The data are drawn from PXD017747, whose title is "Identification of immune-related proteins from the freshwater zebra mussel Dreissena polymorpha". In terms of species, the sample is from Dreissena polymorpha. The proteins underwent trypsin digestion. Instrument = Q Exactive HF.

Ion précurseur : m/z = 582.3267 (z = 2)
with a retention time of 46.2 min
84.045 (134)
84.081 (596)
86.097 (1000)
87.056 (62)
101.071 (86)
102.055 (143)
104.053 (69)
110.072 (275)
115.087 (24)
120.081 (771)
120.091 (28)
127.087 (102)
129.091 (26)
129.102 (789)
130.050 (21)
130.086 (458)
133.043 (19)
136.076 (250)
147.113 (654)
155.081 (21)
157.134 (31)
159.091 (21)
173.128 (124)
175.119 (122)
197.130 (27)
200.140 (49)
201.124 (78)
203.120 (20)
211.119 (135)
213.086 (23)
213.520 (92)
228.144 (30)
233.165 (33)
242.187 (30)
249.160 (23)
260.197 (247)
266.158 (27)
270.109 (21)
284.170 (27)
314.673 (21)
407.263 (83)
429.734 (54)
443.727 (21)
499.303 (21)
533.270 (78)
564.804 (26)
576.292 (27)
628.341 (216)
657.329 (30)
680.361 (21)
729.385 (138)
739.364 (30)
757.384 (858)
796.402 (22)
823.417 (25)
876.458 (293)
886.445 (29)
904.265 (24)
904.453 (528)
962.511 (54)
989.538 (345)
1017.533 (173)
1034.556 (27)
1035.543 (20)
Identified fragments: y1 at 147.113, y2 at 260.197, y3 at 407.263, y7 at 823.417, b2 at 228.144, b5 at 499.303, b6 at 628.341, b6 2+ at 314.673, b7 at 757.384, b8 at 904.453, b9 at 1017.533, y1-H2O at 129.102, y1-NH3 at 130.086, y2-H2O at 242.187, b2-NH3 at 211.119, b7-H2O at 739.364, b8-H2O at 886.445, b8-H2O 2+ at 443.727, a7 at 729.385, a8 at 876.458, a9 at 989.538, internal LS-CO at 173.128, internal LS at 201.124, imm. E-H2O at 84.045, imm. K-NH3 at 84.081, imm. L/I at 86.097, imm. E at 102.055, imm. F at 120.081
Candidate peptides: {"ARLSAEEFLK": 0.99}
Mass error: +3.6 ppm; Share of listed intensity explained: 81%; Bond coverage: 7 of 9; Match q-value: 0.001; Order taken from the database: A1-R2, S4-A5